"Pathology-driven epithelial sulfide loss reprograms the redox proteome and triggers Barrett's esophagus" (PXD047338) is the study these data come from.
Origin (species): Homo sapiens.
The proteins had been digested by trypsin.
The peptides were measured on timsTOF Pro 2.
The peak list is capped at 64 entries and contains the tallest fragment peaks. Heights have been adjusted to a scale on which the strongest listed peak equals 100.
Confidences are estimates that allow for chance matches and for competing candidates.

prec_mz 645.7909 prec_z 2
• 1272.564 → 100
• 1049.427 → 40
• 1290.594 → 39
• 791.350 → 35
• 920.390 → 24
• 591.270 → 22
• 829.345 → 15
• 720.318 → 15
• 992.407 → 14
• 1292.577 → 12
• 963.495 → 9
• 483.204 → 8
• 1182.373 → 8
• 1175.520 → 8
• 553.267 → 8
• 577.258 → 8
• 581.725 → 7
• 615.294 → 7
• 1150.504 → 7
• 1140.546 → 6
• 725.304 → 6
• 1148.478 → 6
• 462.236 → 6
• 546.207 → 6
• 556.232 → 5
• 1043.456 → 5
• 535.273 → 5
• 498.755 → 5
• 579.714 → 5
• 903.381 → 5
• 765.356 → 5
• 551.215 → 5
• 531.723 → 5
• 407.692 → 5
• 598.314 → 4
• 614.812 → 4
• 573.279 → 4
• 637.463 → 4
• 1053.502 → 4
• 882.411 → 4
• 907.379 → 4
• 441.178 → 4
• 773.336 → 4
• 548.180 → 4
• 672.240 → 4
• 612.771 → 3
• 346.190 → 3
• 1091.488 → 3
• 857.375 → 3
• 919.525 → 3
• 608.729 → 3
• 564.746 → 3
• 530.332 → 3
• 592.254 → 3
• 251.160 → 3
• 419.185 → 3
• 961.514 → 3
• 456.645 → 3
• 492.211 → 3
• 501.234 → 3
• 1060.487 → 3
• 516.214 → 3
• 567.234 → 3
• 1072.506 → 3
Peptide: QLEEAEEEASR, probability 0.99
PTMs: none | Precursor error: -4.9 ppm | Bond coverage: 6 of 10 | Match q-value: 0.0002 | Protein: Myosin-14 (MYH14, Q7Z406) | Position in protein: 1902-1912 | Taxon: Homo sapiens | Measured neutral mass: 1289.567 Da | Order taken from the database: Q1-L2, E8-R11
Ions assigned: y4 = 462.236, b4-NH3 = 483.204, y9-H2O++ = 516.214, b5-H2O = 553.267, y5 = 591.270, y6 = 720.318, y7-H2O = 773.336, y7 = 791.350, b7 = 829.345, y8-NH3 = 903.381, y8 = 920.390, y9 = 1049.427